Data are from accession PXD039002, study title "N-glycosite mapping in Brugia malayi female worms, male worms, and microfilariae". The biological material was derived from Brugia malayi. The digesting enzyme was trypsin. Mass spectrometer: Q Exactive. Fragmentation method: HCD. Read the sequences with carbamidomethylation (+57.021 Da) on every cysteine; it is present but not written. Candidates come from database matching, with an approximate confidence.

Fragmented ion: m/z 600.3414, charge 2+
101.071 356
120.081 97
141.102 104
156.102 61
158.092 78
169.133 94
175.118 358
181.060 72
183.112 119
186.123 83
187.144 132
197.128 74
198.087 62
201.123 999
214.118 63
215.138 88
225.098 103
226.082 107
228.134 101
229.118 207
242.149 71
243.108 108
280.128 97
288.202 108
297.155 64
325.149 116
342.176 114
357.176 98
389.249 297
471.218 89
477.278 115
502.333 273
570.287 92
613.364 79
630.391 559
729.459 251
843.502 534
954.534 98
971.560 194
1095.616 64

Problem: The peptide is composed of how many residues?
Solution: Peptide length = 10 residues.

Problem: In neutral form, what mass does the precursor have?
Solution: 1198.668 Da, the result of (m/z minus 1.00728) times 2.

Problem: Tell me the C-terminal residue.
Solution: R = arginine.

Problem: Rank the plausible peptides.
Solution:
  DLQNVQITLR, probability 99%

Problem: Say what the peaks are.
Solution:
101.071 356 immonium Q
120.081 97 unassigned
141.102 104 unassigned
156.102 61 unassigned
158.092 78 y1-NH3
169.133 94 unassigned
175.118 358 y1
181.060 72 unassigned
183.112 119 unassigned
186.123 83 int. NV-CO
187.144 132 int. IT-CO
197.128 74 int. IT-H2O
198.087 62 unassigned
201.123 999 a2
214.118 63 int. NV
215.138 88 int. IT
225.098 103 unassigned
226.082 107 unassigned
228.134 101 int. VQ
229.118 207 b2
242.149 71 int. LQ
243.108 108 int. QN
280.128 97 unassigned
288.202 108 y2
297.155 64 unassigned
325.149 116 unassigned
342.176 114 int. QNV
357.176 98 b3
389.249 297 y3
471.218 89 b4
477.278 115 y8-H2O^2
502.333 273 y4
570.287 92 b5
613.364 79 y5-NH3
630.391 559 y5
729.459 251 y6
843.502 534 y7
954.534 98 y8-NH3
971.560 194 y8
1095.616 64 unassigned

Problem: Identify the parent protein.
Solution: Prohibitin (bma-phb-1, A0A0J9YC91), residues 87 to 96; the same sequence is also encoded elsewhere (other genes: 1).